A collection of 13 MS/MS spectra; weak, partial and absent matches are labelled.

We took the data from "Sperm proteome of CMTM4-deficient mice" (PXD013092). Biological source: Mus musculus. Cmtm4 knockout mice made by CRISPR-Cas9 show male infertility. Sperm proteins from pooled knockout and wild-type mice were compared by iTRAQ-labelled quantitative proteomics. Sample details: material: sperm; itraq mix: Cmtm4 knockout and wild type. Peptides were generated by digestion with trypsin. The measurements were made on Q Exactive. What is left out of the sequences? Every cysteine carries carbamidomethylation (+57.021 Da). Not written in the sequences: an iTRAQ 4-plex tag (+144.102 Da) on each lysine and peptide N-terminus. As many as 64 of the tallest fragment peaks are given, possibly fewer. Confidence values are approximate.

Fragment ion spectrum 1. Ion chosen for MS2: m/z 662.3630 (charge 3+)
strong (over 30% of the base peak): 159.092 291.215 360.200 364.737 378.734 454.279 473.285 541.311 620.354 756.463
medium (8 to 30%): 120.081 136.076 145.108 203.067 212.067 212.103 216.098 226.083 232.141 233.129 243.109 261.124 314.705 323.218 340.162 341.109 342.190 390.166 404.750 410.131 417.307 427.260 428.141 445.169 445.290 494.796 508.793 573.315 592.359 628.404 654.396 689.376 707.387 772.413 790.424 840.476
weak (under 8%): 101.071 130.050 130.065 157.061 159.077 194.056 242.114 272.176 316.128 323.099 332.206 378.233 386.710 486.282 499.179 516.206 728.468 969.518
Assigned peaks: 541.311 [y3], 378.734 [b4 2+], 291.215 [y1], 454.279 [y2], 756.463 [b4], 159.092 [immonium W], 654.396 [y4], 417.307 [b1], 390.166 [internal PYE], 573.315 [b7 2+], 628.404 [b3], 314.705 [b3 2+], 840.476 [y5], 145.108 [whole tag], 427.260 [b5 2+], 508.793 [b6 2+], 340.162 [internal PNQ], 136.076 [immonium Y], 728.468 [a4], 101.071 [immonium Q], 969.518 [y6]
Putative peptide: KPNQPYEWISYK
Certainty: 99%

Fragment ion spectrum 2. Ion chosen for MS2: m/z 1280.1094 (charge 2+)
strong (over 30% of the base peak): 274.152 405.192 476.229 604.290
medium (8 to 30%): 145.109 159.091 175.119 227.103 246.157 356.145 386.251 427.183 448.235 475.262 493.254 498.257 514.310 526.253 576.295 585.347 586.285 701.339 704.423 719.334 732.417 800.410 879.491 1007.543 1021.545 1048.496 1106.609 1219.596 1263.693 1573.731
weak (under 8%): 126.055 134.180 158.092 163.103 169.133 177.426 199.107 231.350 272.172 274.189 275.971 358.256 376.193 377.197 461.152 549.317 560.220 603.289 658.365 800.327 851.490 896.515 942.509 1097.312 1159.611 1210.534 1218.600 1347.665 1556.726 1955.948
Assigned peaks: 604.290 [b4], 476.229 [b3], 405.192 [b2], 274.152 [b1], 1573.731 [y15], 576.295 [a4], 427.183 [internal PEEA], 246.157 [a1], 475.262 [y5], 175.119 [y1], 719.334 [y7], 701.339 [b5], 586.285 [b4-H2O], 800.410 [b6], 526.253 [internal PEEAV], 356.145 [internal PEE], 159.091 [immonium W], 448.235 [a3], 227.103 [internal PE], 145.109 [whole tag], 1048.496 [y10], 1219.596 [y12 iso1], 377.197 [a2], 1556.726 [y15-NH3], 376.193 [y4], 1218.600 [y12], 1955.948 [b16], 461.152 [internal SEDE], 199.107 [internal PE-CO], 158.092 [y1-NH3]
Putative peptide: EMAQPVWPEEAVLSEDEVGGSR
Certainty: 99%

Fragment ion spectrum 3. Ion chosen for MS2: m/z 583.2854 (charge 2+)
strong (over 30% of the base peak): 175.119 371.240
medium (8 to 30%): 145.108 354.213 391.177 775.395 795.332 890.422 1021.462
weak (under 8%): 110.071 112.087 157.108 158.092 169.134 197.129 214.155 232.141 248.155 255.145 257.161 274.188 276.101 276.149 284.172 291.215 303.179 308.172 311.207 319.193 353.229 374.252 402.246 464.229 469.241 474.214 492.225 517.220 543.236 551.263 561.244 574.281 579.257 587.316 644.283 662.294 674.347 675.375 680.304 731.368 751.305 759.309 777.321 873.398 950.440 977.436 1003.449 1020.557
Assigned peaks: 371.240 [y3], 175.119 [y1], 795.332 [b6], 391.177 [b2], 354.213 [y3-NH3], 775.395 [y7], 145.108 [whole tag], 890.422 [y8], 169.134 [internal PV-CO], 197.129 [internal PV], 276.149 [b1], 777.321 [b6-H2O], 474.214 [b3-H2O], 492.225 [b3], 353.229 [y3-H2O], 248.155 [a1], 579.257 [b4], 662.294 [b5-H2O], 158.092 [y1-NH3], 257.161 [y2-NH3], 674.347 [y6], 561.244 [b4-H2O], 680.304 [b5], 469.241 [y4-NH3], 464.229 [a3], 274.188 [y2], 587.316 [y5], 157.108 [y1-H2O], 112.087 [immonium R-NH3], 551.263 [a4], 574.281 [parent-H2O 2+], 873.398 [y8-NH3]
Putative peptide: MDTSTDPVR
Certainty: 99%

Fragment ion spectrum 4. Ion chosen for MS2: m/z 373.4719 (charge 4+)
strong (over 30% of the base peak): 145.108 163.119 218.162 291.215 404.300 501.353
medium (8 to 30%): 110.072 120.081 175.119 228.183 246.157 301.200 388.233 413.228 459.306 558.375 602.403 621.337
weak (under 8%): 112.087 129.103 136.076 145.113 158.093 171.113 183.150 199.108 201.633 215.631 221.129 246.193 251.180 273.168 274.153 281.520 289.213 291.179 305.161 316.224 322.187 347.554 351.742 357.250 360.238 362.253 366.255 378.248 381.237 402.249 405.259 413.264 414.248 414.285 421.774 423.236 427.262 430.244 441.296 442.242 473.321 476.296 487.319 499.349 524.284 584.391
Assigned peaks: 145.108 [whole tag], 175.119 [y1], 246.157 [a1], 413.228 [b2-NH3], 120.081 [immonium F], 621.337 [y5], 524.284 [y4], 427.262 [b5-NH3 2+], 158.093 [y1-NH3], 274.153 [b1], 215.631 [b2 2+], 423.236 [y3], 305.161 [y2-NH3], 112.087 [immonium R-NH3], 322.187 [y2]
Putative peptide: ERPAKPTTFR
Certainty: 99%

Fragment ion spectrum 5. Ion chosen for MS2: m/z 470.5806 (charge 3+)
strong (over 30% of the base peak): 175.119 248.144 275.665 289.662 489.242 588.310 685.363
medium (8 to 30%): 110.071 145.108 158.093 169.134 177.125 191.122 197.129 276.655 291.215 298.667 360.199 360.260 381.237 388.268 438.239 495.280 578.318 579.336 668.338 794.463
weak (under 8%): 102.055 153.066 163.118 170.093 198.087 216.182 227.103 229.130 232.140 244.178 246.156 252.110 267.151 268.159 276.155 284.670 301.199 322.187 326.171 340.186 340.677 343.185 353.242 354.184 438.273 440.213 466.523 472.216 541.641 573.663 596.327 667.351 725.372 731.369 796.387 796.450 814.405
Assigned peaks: 685.363 [y6], 289.662 [b4-H2O 2+], 489.242 [y4], 248.144 [b3 2+], 588.310 [y5], 175.119 [y1], 381.237 [b2], 169.134 [internal PV-CO], 110.071 [immonium H], 298.667 [b4 2+], 360.199 [y3], 145.108 [whole tag], 495.280 [b3], 197.129 [internal PV], 578.318 [b4-H2O], 158.093 [y1-NH3], 191.122 [b2 2+], 668.338 [y6-NH3], 102.055 [immonium E], 244.178 [b1], 252.110 [internal HN], 246.156 [y2], 326.171 [internal EPV], 354.184 [b5-H2O 2+], 229.130 [y2-NH3], 814.405 [y7], 343.185 [y6 2+], 725.372 [b5], 667.351 [y6-H2O], 440.213 [internal PVEN], 596.327 [b4], 472.216 [y4-NH3], 353.242 [a2], 216.182 [a1], 227.103 [internal EP]
Putative peptide: VHNTEPVENAR
Certainty: 99%

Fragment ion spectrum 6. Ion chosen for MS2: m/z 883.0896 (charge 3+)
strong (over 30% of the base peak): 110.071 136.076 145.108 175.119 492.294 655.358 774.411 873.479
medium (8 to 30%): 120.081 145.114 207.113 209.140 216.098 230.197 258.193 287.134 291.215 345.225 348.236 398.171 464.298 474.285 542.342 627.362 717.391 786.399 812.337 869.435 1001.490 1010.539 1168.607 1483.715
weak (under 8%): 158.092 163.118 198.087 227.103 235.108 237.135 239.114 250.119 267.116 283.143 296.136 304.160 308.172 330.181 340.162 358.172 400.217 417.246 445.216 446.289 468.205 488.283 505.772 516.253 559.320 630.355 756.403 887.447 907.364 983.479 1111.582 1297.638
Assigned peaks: 774.411 [y8], 873.479 [y9], 175.119 [y1], 110.071 [immonium H], 655.358 [b4], 136.076 [immonium Y], 145.108 [whole tag], 492.294 [b3], 1010.539 [y10], 464.298 [a3], 627.362 [a4], 258.193 [b1], 786.399 [b5], 1168.607 [y12], 209.140 [internal HV-CO], 1001.490 [b7], 345.225 [b2], 869.435 [b6-H2O], 474.285 [b3-H2O], 717.391 [y7], 287.134 [y2-NH3], 1483.715 [y15], 120.081 [immonium F], 398.171 [internal SFY], 230.197 [a1], 216.098 [internal TN], 207.113 [internal SF-CO], 630.355 [y6], 237.135 [internal HV], 488.283 [y4], 887.447 [b6], 400.217 [y3-NH3], 239.114 [internal TH], 235.108 [internal SF], 559.320 [y5], 304.160 [y2], 983.479 [b7-H2O], 296.136 [internal GTH], 198.087 [internal TN-H2O], 417.246 [y3], 1111.582 [y11], 158.092 [y1-NH3], 756.403 [y8-H2O], 505.772 [y10 2+]
Putative peptide: ISFYMTNYGEEGTHVGSAAALER
Certainty: 99%

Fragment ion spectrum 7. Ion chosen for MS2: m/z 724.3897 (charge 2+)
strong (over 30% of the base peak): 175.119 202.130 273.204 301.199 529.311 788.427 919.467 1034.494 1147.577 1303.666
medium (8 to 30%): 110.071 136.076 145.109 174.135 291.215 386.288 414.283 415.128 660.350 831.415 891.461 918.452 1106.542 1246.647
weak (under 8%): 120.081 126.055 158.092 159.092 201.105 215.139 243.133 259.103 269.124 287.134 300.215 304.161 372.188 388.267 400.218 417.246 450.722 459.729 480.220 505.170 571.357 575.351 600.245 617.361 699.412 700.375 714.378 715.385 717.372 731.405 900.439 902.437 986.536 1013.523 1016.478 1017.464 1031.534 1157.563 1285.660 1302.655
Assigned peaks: 919.467 [y8], 301.199 [b2], 1034.494 [y9], 529.311 [b4], 175.119 [y1], 273.204 [a2], 202.130 [b1], 1147.577 [y10], 788.427 [y7], 414.283 [b3], 1246.647 [y11], 174.135 [a1], 386.288 [a3], 918.452 [b8], 145.109 [whole tag], 660.350 [b5], 831.415 [b7], 243.133 [internal IE], 304.161 [y2], 900.439 [b8-H2O], 731.405 [y6], 158.092 [y1-NH3], 717.372 [b6], 400.218 [y3-NH3], 617.361 [y5], 1017.464 [y9-NH3], 287.134 [y2-NH3], 417.246 [y3], 902.437 [y8-NH3], 1031.534 [b9], 1013.523 [b9-H2O], 1016.478 [y9-H2O], 715.385 [parent-H2O 2+], 372.188 [internal GNSL], 215.139 [internal IE-CO], 259.103 [internal GNS], 714.378 [y6-NH3]
Putative peptide: GVIDMGNSLIER
Certainty: 99%

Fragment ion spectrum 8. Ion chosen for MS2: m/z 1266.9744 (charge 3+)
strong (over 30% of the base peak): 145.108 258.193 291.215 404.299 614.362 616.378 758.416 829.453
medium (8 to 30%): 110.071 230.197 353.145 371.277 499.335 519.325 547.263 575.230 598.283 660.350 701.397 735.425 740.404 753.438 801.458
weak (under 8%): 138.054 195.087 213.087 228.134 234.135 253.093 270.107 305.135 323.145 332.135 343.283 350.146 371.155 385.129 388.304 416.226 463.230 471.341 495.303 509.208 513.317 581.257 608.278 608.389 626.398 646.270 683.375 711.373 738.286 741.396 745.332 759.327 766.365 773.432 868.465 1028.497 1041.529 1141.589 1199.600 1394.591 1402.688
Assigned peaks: 404.299 [y2], 616.378 [y4], 829.453 [b7], 614.362 [b4], 291.215 [y1], 758.416 [b6], 258.193 [b1], 145.108 [whole tag], 499.335 [b3], 110.071 [immonium H], 753.438 [y5], 598.283 [internal PDGTLN], 371.277 [b2], 230.197 [a1], 519.325 [y3], 701.397 [b5], 735.425 [y5-H2O], 801.458 [a7], 740.404 [b6-H2O], 213.087 [internal PD], 371.155 [internal PDGT], 253.093 [internal HD], 228.134 [internal LN], 1402.688 [y10], 195.087 [internal HG], 741.396 [b6-NH3], 868.465 [y6], 1028.497 [y7], 471.341 [a3], 323.145 [internal HGQ], 1041.529 [b9], 350.146 [internal DHP], 463.230 [internal HPDI], 270.107 [internal PDG], 1199.600 [b11], 343.283 [a2]
Putative peptide: LLQDSGAPDGTLNIIHGQHDAVNFICDHPDIK
Certainty: 99%

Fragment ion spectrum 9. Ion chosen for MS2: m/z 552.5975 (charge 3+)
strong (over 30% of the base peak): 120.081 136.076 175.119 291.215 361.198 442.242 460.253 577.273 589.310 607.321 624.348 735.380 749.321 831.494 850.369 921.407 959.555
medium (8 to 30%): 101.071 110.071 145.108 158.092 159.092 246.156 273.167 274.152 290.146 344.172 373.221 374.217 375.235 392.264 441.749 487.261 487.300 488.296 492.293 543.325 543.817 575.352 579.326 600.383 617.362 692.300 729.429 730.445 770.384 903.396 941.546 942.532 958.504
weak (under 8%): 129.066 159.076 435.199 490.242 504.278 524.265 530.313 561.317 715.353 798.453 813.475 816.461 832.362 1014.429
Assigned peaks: 460.253 [b3], 749.321 [y6], 120.081 [immonium F], 577.273 [y4], 175.119 [y1], 442.242 [b3-H2O], 361.198 [y2], 850.369 [y7], 589.310 [b4-H2O], 735.380 [b5], 607.321 [b4], 921.407 [y8], 145.108 [whole tag], 373.221 [b2], 692.300 [y5], 274.152 [b1], 579.326 [a4], 159.092 [immonium W], 344.172 [y2-NH3], 903.396 [y8-H2O], 101.071 [immonium Q], 158.092 [y1-NH3], 246.156 [a1], 832.362 [y7-H2O], 490.242 [y3], 159.076 [internal TG]
Putative peptide: EVSFQATGDSEWR
Certainty: 99%

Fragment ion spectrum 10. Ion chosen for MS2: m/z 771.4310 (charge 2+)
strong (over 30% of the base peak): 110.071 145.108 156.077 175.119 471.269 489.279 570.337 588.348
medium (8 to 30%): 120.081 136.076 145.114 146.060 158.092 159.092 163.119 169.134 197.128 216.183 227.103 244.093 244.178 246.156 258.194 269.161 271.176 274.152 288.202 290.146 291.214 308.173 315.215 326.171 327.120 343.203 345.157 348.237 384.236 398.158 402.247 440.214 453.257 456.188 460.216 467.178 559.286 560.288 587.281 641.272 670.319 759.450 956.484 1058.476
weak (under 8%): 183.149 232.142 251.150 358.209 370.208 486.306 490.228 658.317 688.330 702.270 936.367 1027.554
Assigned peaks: 145.108 [whole tag], 291.214 [y1], 120.081 [immonium F], 136.076 [immonium Y], 348.237 [y2], 308.173 [b1], 759.450 [y6]
Putative peptide: YLGFGTPSNLGK
Certainty: 75%

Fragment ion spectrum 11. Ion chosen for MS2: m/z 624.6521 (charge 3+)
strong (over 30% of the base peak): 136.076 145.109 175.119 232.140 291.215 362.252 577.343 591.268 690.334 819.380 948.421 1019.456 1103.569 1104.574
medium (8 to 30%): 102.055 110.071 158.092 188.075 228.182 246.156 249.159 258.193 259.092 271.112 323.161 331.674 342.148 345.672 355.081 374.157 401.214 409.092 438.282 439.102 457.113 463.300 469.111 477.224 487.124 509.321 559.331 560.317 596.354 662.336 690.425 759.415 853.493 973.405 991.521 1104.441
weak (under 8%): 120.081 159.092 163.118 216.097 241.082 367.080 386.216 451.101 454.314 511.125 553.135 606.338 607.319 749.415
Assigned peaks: 291.215 [y1], 362.252 [y2], 136.076 [immonium Y], 591.268 [b4], 577.343 [y4], 690.334 [b5], 145.109 [whole tag], 819.380 [b6], 948.421 [b7], 1019.456 [b8], 463.300 [y3], 690.425 [y5], 102.055 [immonium E], 560.317 [y4-NH3], 477.224 [b3], 259.092 [internal EE], 559.331 [y4-H2O], 246.156 [b1], 853.493 [y6], 241.082 [internal EE-H2O], 216.097 [internal NT]
Putative peptide: TACNVEEAYINTAK
Certainty: 99%

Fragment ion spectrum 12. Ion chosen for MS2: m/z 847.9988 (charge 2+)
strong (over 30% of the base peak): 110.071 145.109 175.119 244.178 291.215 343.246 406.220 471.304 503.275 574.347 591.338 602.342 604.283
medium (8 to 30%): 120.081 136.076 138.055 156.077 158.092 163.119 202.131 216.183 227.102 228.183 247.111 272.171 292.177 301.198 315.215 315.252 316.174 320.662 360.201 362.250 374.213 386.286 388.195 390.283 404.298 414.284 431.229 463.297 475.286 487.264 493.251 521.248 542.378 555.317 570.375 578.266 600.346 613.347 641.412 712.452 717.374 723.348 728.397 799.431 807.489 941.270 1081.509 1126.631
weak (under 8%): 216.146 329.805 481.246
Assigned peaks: 145.109 [whole tag], 471.304 [b4], 244.178 [b1], 110.071 [immonium H], 591.338 [y3], 343.246 [b2], 414.284 [b3], 570.375 [b5], 216.183 [a1], 728.397 [y4], 641.412 [b6], 156.077 [y1], 136.076 [immonium Y], 386.286 [a3], 542.378 [a5], 799.431 [y5], 315.252 [a2], 712.452 [b7]
Putative peptide: VVAGVAAALAHKYH
Certainty: 99%

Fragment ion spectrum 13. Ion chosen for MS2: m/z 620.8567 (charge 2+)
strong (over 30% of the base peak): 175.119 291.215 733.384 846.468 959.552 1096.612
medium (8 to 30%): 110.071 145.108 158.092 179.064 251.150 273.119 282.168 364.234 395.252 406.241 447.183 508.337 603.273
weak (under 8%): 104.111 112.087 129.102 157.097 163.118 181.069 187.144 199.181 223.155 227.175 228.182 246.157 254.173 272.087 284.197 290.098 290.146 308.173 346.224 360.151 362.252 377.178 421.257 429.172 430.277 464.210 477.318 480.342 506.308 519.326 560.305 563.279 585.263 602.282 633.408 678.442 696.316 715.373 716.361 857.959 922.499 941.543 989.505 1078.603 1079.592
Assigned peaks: 175.119 [y1], 959.552 [y9], 846.468 [y8], 733.384 [y7], 395.252 [b2], 145.108 [whole tag], 282.168 [b1], 508.337 [b3], 447.183 [y4-NH3], 110.071 [immonium H], 273.119 [y2-NH3], 158.092 [y1-NH3], 603.273 [y6-NH3], 360.151 [y3-NH3], 464.210 [y4], 254.173 [a1], 480.342 [a3], 563.279 [y5], 284.197 [internal IIG], 199.181 [internal LI-CO], 227.175 [internal LI], 716.361 [y7-NH3], 129.102 [internal GV-CO], 377.178 [y3], 290.098 [internal SSD], 715.373 [y7-H2O], 112.087 [immonium R-NH3], 941.543 [y9-H2O], 678.442 [b5], 290.146 [y2], 272.087 [internal SSD-H2O], 157.097 [internal GV]
Putative peptide: HLIIGVSSDR
Certainty: 99%